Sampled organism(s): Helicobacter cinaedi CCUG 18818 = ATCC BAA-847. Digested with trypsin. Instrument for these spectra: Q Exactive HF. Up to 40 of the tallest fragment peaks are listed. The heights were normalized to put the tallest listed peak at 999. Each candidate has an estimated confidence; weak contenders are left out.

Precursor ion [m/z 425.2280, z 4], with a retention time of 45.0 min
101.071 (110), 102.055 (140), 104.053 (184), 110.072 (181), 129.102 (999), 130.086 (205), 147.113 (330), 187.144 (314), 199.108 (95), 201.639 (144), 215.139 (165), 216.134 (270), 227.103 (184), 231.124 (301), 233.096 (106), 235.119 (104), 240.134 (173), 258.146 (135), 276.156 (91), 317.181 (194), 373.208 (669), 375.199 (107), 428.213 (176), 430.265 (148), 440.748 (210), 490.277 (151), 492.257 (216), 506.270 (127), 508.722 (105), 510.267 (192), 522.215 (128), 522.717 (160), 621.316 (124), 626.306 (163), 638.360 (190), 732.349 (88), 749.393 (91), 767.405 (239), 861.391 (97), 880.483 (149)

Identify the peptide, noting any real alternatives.
* SKTLQEMLEKHPEK, 0.99

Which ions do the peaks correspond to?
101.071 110 immonium Q
102.055 140 immonium E
104.053 184 immonium M
110.072 181 immonium H
129.102 999 y1-H2O
130.086 205 y1-NH3
147.113 330 y1
187.144 314 int TL-CO
199.108 95 b2-NH3
201.639 144 unknown
215.139 165 int TL
216.134 270 b2
227.103 184 int PE
231.124 301 unknown
233.096 106 unknown
235.119 104 int HP
240.134 173 unknown
258.146 135 y2-H2O
276.156 91 y2
317.181 194 b3
373.208 669 y3
375.199 107 y6-H2O(2+)
428.213 176 unknown
430.265 148 b4
440.748 210 y7(2+)
490.277 151 unknown
492.257 216 y4-H2O
506.270 127 y8(2+)
508.722 105 unknown
510.267 192 y4
522.215 128 unknown
522.717 160 unknown
621.316 124 unknown
626.306 163 y10-NH3(2+)
638.360 190 y5
732.349 88 unknown
749.393 91 y6-H2O
767.405 239 y6
861.391 97 unknown
880.483 149 y7

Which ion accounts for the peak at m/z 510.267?
m/z 510.267 = y4; the last 4 residues (HPEK), charge 1+.

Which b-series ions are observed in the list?
b2, b3 and b4.

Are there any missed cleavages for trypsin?
The sequence shows 2: after K2 and K10.